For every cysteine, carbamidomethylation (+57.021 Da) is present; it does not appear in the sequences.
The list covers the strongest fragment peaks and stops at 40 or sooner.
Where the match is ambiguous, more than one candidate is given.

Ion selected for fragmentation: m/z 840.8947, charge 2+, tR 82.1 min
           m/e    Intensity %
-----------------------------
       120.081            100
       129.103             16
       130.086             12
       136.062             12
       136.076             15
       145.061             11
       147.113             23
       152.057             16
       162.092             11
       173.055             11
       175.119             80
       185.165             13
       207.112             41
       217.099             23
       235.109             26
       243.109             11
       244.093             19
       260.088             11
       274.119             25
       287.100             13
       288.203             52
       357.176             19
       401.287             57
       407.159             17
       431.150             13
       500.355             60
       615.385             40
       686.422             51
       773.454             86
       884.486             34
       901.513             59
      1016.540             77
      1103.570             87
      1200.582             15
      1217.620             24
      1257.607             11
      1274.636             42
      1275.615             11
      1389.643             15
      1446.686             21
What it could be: {"FSGN[+0.9840]GNSDQSADVILR": "99%"}
Chemical formula: C69H109N21O28
Calculated monoisotopic mass: 1679.7751 Da
Precursor mass error: -0.1 ppm
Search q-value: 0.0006
Protein match: Basement membrane proteoglycan (unc-52, Q06561)
Residues the ladder does not order: F1-S2, G3-N4
Ions assigned:
120.081,imm(F)
145.061,internal-SG
173.055,internal-GN[+0.9840]
175.119,y1
207.112,a2
217.099,b2-H2O
235.109,b2
244.093,internal-DQ
260.088,internal-SGN[+0.9840]
274.119,b3-H2O
287.100,internal-N[+0.9840]GN
288.203,y2
401.287,y3
407.159,b4
500.355,y4
615.385,y5
686.422,y6
773.454,y7
884.486,y8-NH3
901.513,y8
1016.540,y9
1103.570,y10
1200.582,y11-NH3
1217.620,y11
1257.607,y12-NH3
1274.636,y12
1446.686,y14

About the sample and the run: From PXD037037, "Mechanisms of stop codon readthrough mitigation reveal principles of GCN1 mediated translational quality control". Organisms in this study: Caenorhabditis elegans and Homo sapiens. The proteins underwent trypsin digestion. Instrument: Q Exactive HF, HCD.